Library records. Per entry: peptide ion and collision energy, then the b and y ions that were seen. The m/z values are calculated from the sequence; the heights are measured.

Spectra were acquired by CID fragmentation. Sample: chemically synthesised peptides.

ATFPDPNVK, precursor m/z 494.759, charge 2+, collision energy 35
(147.113,1%) y1
(173.092,3%) b2
(229.142,1%) y4(2+)
(246.181,1%) y2
(286.656,1%) y5(2+)
(320.160,3%) b3
(335.182,5%) y6(2+)
(360.224,1%) y3
(408.716,100%) y7(2+)
(417.213,1%) b4
(457.277,6%) y4
(459.240,2%) y8(2+)
(532.240,2%) b5
(572.304,2%) y5
(629.293,1%) b6
(669.357,81%) y6
(743.336,1%) b7
(816.425,11%) y7
(842.404,2%) b8
(917.473,1%) y8

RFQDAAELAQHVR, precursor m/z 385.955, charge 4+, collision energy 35
(175.119,2%) y1
(204.119,1%) y5(3+)
(206.127,1%) y3(2+)
(216.621,5%) b3(2+)
(241.814,1%) y6(3+)
(270.156,1%) y4(2+)
(274.135,8%) b4(2+)
(274.187,8%) y2
(284.828,5%) y7(3+)
(304.177,4%) b2
(305.675,10%) y5(2+)
(308.507,14%) y8(3+)
(309.653,31%) b5(2+)
(332.186,5%) y9(3+)
(345.172,14%) b6(2+)
(362.217,36%) y6(2+)
(370.528,3%) y10(3+)
(409.693,3%) b7(2+)
(411.246,1%) y3
(413.214,1%) y11(3+)
(423.211,1%) b11(3+)
(426.738,46%) y7(2+)
(432.235,4%) b3
(456.234,1%) b12(3+)
(462.237,100%) y12(3+)
(462.257,100%) y8(2+)
(466.235,3%) b8(2+)
(497.775,10%) y9(2+)
(539.305,1%) y4
(547.262,26%) b4
(555.289,11%) y10(2+)
(610.342,1%) y5
(618.299,10%) b5
(619.318,3%) y11(2+)
(634.313,1%) b11(2+)
(689.337,2%) b6
(723.426,1%) y6
(818.379,1%) b7

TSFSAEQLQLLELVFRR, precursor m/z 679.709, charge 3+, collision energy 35
(289.182,1%) y4(2+)
(331.220,1%) y2
(336.155,1%) b3
(345.724,1%) y5(2+)
(410.245,1%) y6(2+)
(423.187,2%) b4
(478.288,1%) y3
(494.225,1%) b5
(523.329,1%) y8(2+)
(577.357,1%) y4
(587.359,2%) y9(2+)
(623.267,1%) b6
(643.901,3%) y10(2+)
(690.441,1%) y5
(707.930,8%) y11(2+)
(751.326,1%) b7
(772.451,32%) y12(2+)
(807.970,34%) y13(2+)
(819.484,1%) y6
(864.410,1%) b8
(925.020,100%) y15(2+)
(932.568,1%) y7
(992.468,1%) b9
(1045.652,1%) y8
(1105.552,1%) b10
(1218.636,1%) b11
(1347.679,1%) b12

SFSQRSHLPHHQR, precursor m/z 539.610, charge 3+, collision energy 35
(175.119,6%) y1
(220.622,1%) y3(2+)
(235.108,19%) b2
(289.151,14%) y4(2+)
(303.178,9%) y2
(303.653,9%) b5(2+)
(322.140,1%) b3
(337.678,52%) y5(2+)
(394.220,8%) y6(2+)
(415.699,33%) b7(2+)
(440.236,37%) y3
(450.198,2%) b4
(462.749,6%) y7(2+)
(472.241,53%) b8(2+)
(506.265,20%) y8(2+)
(520.767,9%) b9(2+)
(577.295,21%) y4
(584.316,1%) y9(2+)
(589.297,8%) b10(2+)
(606.299,6%) b5
(648.345,8%) y10(2+)
(657.826,5%) b11(2+)
(674.348,100%) y5
(691.861,34%) y11(2+)
(693.331,11%) b6
(787.432,5%) y6
(830.390,20%) b7
(943.474,27%) b8
(1011.523,2%) y8
(1177.586,3%) b10